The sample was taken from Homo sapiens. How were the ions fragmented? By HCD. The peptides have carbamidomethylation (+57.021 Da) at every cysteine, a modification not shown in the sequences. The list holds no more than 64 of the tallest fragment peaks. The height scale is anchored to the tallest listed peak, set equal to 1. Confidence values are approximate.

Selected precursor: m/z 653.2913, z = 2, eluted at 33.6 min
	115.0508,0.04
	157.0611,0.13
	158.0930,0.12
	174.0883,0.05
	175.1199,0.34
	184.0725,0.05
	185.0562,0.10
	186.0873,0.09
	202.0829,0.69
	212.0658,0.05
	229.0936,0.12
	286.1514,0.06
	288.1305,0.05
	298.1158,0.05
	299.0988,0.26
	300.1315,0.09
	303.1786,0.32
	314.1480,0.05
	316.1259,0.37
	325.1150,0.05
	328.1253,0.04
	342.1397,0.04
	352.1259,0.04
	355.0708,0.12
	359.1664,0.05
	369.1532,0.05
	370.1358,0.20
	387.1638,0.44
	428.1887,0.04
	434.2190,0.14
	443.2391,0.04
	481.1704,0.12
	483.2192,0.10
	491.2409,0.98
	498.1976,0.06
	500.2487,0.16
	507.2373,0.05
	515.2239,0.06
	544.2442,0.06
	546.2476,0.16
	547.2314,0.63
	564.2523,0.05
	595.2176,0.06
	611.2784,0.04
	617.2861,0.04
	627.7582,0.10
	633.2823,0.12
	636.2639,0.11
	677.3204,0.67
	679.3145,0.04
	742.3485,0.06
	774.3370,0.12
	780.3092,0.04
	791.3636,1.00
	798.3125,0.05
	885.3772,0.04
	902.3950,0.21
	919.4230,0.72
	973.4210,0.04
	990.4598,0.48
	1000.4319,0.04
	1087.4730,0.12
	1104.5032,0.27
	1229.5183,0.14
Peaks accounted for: y1 at 175.12, y2 at 303.18, y3 at 434.22, y4 at 491.24, y5 at 677.32, y6 at 791.36, y7 at 919.42, y8 at 990.46, y9 at 1104.50, b2 at 202.08, b3 at 316.13, b4 at 387.16, b5 at 515.22, y1-NH3 at 158.09, y2-NH3 at 286.15, y6-NH3 at 774.34, y7-NH3 at 902.40, y9-NH3 at 1087.47, y9-NH3^2 at 544.24, b2-H2O at 184.07, b2-NH3 at 185.06, b3-H2O at 298.12, b3-NH3 at 299.10, b4-H2O at 369.15, b4-NH3 at 370.14, b5-NH3 at 498.20, b7-NH3 at 798.31, a2 at 174.09, a3 at 288.13, a4 at 359.17, int. NA at 186.09, int. NN at 229.09, int. NNA at 300.13, int. NAQ at 314.15, int. NNAQ at 428.19
Peptide: SNNAQNWGMQR, very strong, 99%
PTMs: none
Theoretical neutral mass: 1304.5680 Da
Cleavages seen: 9 of 10
Protein: Bifunctional 3'-phosphoadenosine 5'-phosphosulfate synthase 1 (PAPSS1, O43252)
Position in protein: 14-24
Precursor neutral mass: 1304.568 Da
Residues the ladder does not order: S1-N2